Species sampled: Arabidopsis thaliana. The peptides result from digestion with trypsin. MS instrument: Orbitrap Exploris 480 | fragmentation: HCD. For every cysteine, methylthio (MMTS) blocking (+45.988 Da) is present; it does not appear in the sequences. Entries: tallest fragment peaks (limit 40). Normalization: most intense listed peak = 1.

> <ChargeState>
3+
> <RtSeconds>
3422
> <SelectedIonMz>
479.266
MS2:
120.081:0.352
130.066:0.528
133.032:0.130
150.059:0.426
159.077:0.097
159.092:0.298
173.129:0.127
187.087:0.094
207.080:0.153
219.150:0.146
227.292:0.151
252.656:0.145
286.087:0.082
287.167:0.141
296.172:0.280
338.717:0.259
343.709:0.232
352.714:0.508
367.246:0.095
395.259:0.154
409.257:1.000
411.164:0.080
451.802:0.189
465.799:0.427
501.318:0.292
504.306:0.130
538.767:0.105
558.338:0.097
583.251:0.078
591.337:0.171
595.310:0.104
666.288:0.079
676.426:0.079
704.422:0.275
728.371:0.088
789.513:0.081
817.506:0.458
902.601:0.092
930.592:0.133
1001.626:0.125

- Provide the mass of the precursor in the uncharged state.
  The neutral mass is 1434.776 Da, from (m/z − 1.00728) × 3.

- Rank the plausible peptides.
  RPIHSILIANNGM, 99%

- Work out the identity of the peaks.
  150.059,y1
207.080,y2
252.656,b4^2+
287.167,b5-18^2+
296.172,b5^2+
343.709,b6-18^2+
352.714,b6^2+
367.246,b3
409.257,b7^2+
465.799,b8^2+
501.318,b9^2+
504.306,b4
558.338,b10^2+
591.337,b5
676.426,a6
704.422,b6
789.513,a7
817.506,b7
902.601,a8
930.592,b8
1001.626,b9

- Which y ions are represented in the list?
  y1 and y2.